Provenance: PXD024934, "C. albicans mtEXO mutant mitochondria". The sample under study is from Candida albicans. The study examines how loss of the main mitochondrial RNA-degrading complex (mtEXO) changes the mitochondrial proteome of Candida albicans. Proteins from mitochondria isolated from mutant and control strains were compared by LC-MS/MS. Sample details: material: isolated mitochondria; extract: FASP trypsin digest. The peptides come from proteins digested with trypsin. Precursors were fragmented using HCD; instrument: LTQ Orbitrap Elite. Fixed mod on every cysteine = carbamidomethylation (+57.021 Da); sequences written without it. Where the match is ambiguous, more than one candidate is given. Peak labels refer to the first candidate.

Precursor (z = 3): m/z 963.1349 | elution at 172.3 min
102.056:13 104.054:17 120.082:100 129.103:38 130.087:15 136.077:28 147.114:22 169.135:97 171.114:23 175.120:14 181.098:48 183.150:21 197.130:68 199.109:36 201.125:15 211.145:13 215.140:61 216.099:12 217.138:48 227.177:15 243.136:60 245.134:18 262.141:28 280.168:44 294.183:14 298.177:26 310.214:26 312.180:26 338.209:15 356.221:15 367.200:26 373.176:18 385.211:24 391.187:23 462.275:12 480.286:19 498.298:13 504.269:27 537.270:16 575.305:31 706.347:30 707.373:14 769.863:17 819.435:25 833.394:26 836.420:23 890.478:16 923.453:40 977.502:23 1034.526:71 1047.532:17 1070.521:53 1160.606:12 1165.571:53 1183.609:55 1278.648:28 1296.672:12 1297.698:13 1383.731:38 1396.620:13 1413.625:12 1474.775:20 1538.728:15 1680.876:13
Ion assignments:
a1: 102.056
imm. M: 104.054
imm. F: 120.082
y1-H2O: 129.103
y1-NH3: 130.087
imm. Y: 136.077
y1: 147.114
int. PV-CO: 169.135
int. TP-CO: 171.114
int. TP-H2O: 181.098
int. PV: 197.130
int. TP: 199.109
int. LS: 201.125
a2: 215.140
int. NT: 216.099
int. IM-CO: 217.138
int. LL: 227.177
b2: 243.136
int. IM: 245.134
y2: 262.141
int. TPV-H2O: 280.168
int. TPV: 298.177
int. PVI: 310.214
b3-H2O: 338.209
b3: 356.221
y3-H2O: 373.176
y3: 391.187
y4: 504.269
y5: 575.305
y6: 706.347
b6: 707.373
y7: 819.435
y16-H2O^2+: 836.420
y8: 890.478
y9: 977.502
y10: 1034.526
y11: 1165.571
y12: 1278.648
b13-NH3: 1396.620
b13: 1413.625
y14: 1474.775
Call: ELLSTYGFDGDNTPVIMGSALMALEDK - 99%
Chemical formula: C126H199N29O44S2 | Precursor error: +5.6 ppm | Source protein: Elongation factor Tu (TUF1, Q5ABC3) | Organism: Candida albicans | Observed mass: 2886.383 Da